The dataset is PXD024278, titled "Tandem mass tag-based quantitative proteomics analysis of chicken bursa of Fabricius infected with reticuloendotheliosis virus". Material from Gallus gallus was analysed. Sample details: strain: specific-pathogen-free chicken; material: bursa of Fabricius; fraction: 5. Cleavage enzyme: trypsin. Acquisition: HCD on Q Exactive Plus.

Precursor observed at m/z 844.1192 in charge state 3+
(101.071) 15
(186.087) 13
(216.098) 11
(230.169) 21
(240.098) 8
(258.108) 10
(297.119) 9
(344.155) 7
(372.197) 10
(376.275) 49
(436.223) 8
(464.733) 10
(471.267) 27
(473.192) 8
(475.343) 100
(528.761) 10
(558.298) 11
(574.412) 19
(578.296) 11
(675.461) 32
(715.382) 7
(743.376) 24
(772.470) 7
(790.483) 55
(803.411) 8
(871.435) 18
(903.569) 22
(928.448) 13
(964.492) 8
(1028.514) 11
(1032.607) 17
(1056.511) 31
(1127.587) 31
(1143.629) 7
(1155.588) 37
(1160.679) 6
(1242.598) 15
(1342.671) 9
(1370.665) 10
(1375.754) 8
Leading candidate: RGSAVSGQQGQVSQQEIDTVVK[TMT6plex] (prob. 99%)
Modified residues: a TMT 6/10/11-plex tag on K22; Elemental formula: C102[13C]4H181N32[15N]O38; Monoisotopic mass: 2529.3350 Da; Error: +0.3 ppm; Cleavages seen: 17 of 21; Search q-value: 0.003; Order taken from the database: R1-A4, G7-Q8
What each peak is: {"y2": 475.343, "y5": 790.483, "y1": 376.275, "b12": 1155.588, "y4": 675.461, "b11": 1056.511, "a12": 1127.587, "b5": 471.267, "b8": 743.376, "y6": 903.569, "whole tag": 230.169, "y3": 574.412, "b9": 871.435, "y7": 1032.607, "b13": 1242.598, "imm(Q)": 101.071, "b10": 928.448, "internal GQ": 186.087, "internal SQ": 216.098, "b12^2": 578.296, "b20^2": 1028.514, "b6": 558.298, "b11^2": 528.761, "b10^2": 464.733, "internal QE": 258.108, "b14": 1370.665, "b4": 372.197, "a14": 1342.671, "internal QE-18": 240.098, "y10": 1375.754, "b9^2": 436.223, "a8": 715.382, "y5-18": 772.470, "internal SQQ": 344.155, "y8-17": 1143.629, "y8": 1160.679}